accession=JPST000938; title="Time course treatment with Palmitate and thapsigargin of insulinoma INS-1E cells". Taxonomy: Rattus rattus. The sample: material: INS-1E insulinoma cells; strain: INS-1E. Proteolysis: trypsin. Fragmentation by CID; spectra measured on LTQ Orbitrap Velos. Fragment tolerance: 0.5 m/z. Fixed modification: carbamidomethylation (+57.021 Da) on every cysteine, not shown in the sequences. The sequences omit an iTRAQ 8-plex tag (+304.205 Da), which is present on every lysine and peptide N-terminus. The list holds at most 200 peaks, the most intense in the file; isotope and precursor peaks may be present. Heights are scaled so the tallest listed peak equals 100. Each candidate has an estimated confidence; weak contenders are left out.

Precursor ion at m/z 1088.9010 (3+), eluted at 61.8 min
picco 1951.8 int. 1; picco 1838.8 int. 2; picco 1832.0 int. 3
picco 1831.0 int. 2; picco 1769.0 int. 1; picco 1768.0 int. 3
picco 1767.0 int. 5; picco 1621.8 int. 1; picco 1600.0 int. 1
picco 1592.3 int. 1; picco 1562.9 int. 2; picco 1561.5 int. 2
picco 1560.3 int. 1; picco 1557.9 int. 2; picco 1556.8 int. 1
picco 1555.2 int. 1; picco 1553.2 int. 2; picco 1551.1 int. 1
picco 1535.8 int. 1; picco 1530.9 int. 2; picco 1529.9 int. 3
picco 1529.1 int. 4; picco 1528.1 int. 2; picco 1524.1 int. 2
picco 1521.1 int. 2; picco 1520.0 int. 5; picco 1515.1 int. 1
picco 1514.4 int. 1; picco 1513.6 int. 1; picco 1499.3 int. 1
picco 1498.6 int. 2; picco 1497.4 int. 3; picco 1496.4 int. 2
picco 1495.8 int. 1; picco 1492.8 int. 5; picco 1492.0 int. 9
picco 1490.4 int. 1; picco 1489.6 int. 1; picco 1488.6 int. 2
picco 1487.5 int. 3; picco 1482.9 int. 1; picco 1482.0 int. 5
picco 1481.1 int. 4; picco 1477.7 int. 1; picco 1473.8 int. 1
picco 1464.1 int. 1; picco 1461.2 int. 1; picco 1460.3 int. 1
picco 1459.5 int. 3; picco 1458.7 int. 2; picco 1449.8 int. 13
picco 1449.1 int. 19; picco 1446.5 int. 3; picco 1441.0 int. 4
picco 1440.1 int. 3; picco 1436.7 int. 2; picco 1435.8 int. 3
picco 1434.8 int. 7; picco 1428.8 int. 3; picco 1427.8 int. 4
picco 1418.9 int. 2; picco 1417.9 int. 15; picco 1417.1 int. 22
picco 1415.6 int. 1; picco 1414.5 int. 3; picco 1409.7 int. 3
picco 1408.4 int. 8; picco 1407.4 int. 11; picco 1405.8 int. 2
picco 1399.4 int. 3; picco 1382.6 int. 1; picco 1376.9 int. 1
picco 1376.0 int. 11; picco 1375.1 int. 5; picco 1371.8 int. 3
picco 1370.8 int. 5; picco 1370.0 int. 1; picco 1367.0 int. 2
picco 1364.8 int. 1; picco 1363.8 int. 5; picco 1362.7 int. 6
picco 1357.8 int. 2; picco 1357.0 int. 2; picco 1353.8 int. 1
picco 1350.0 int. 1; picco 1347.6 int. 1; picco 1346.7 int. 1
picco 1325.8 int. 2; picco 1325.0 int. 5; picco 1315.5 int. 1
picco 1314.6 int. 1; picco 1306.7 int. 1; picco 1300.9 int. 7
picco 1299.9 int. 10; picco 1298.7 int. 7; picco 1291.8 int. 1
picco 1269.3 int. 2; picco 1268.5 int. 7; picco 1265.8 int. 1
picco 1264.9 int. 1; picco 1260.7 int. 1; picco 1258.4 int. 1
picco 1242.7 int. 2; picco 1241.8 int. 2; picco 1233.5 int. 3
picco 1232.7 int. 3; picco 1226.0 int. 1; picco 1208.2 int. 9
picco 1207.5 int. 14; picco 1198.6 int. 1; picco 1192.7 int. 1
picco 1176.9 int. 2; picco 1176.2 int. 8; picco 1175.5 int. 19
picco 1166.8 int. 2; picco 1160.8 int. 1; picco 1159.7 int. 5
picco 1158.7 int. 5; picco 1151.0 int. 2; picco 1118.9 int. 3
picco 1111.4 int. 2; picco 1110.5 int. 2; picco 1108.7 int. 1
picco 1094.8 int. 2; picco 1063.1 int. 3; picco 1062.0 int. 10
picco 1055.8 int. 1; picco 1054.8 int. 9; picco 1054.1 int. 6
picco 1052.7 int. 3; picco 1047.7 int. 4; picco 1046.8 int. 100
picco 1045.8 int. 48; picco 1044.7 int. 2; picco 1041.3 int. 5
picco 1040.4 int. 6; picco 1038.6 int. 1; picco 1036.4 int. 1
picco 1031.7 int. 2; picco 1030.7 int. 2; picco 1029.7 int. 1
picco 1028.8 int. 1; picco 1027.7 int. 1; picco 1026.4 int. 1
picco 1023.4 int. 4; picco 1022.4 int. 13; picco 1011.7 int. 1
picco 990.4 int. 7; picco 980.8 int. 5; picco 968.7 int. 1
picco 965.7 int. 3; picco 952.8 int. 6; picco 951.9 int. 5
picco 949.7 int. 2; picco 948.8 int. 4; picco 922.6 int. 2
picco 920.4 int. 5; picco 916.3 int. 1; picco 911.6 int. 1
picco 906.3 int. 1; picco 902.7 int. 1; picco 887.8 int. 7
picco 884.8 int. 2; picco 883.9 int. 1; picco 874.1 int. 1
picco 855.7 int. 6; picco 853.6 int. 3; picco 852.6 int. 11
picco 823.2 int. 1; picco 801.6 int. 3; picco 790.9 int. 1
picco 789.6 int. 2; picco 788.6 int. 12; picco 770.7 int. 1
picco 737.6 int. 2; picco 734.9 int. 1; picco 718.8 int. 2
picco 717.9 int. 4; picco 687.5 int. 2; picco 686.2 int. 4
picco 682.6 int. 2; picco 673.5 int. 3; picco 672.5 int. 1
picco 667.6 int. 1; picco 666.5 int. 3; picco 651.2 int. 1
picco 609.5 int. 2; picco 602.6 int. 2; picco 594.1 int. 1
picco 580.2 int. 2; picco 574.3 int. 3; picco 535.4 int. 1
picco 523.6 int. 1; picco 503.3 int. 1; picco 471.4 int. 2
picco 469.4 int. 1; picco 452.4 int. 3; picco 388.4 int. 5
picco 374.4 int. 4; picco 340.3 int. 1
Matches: {"M(+15.99)TLADIERIAPLEEGM(+15.99)LPFNLAEAQR": "99%"}
Mods: oxidation on M1 and oxidation on M16
Molecular formula: C135[13C]7H234N37[15N]O45S2
Calculated mass: 3263.6837 Da
Precursor error: -0.8 ppm
Intensity explained: 22%
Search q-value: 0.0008
Protein: Electrogenic aspartate/glutamate antiporter SLC25A13, mitochondrial (Slc25a13, F1LZW6)
Protein positions: 285-310
Order not shown by the fragments: A4-D5, E7-A10, P11-E13, E14-G15, L21-E23, Q25-R26
Ion assignments: 1045.8 (y9+) | 1417.1 (b10-H2O+) | 1207.5 (y21++) | 1407.4 (y25++) | 852.6 (b5+) | 1492.0 (y13+) | 887.8 (b13++) | 1158.7 (y10+) | 1482.0 (b24++) | 1492.8 (y13+ iso1) | 980.8 (b15++) | 1159.7 (y10+ iso1) | 374.4 (y3+) | 948.8 (y8+) | 1446.5 (b23++) | 452.4 (b1+) | 965.7 (b6+) | 801.6 (y7+) | 666.5 (b3+) | 853.6 (b5+ iso1) | 1357.0 (y24++) | 687.5 (y6+) | 1831.0 (y16+) | 949.7 (y8+ iso1) | 667.6 (b3+ iso1)